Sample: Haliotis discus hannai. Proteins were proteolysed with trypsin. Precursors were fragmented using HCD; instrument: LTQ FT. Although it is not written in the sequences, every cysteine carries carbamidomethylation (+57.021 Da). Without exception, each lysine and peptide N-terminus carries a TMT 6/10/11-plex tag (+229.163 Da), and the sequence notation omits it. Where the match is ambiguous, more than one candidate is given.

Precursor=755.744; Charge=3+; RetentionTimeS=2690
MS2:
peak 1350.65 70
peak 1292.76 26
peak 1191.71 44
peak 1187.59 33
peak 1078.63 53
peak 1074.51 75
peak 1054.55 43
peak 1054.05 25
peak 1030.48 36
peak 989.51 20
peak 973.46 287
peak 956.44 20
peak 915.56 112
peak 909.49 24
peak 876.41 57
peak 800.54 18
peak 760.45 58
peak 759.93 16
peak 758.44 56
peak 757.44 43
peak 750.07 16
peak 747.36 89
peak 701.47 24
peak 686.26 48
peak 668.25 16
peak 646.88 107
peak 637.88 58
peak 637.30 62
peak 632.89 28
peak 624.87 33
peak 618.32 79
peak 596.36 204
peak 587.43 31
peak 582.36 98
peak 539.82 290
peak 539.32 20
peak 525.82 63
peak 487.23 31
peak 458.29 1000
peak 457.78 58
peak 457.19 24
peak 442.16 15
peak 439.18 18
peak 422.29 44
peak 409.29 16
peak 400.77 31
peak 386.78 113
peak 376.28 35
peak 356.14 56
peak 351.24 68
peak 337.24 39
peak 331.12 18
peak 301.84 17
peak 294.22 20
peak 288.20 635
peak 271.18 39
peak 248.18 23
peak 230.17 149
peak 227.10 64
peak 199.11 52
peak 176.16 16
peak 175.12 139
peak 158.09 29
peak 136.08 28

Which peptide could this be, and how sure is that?
KNVDYLTPEETNDLR
Est. probability: 0.99

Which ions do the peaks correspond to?
b4(2+) at 458.29, y2 at 288.20, b5(2+) at 539.82, y8 at 973.46, b6(2+) at 596.36, tag ion at 230.17, y1 at 175.12, b4 at 915.56, b7(2+) at 646.88, y6 at 747.36, y5 at 618.32, y9 at 1074.51, y11 at 1350.65, b2(2+) at 351.24, PE internal at 227.10, b7-18(2+) at 637.88, y7 at 876.41, PEE internal at 356.14, b5 at 1078.63, TP internal at 199.11, PEETND internal at 686.26, b6 at 1191.71, y2-17 at 271.18, y10 at 1187.59, b1 at 587.43, b3(2+) at 400.77, y8(2+) at 487.23, y1-17 at 158.09, Imm-Y at 136.08, b7 at 1292.76, TPEE internal at 457.19, b2 at 701.47, y8-17 at 956.44, b13(2+) at 989.51, b1(2+) at 294.22, b3 at 800.54, TND internal at 331.12, b9(2+) at 759.93

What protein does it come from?
Hemocyanin type 1 (A0A7R6RYX0), residues 857 to 871.

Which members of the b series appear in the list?
b1, b2, b3, b4, b5, b6, b7, b9 and b13.

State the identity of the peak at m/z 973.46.
m/z 973.46 represents y8, namely the last 8 residues (PEETNDLR), charge 1+.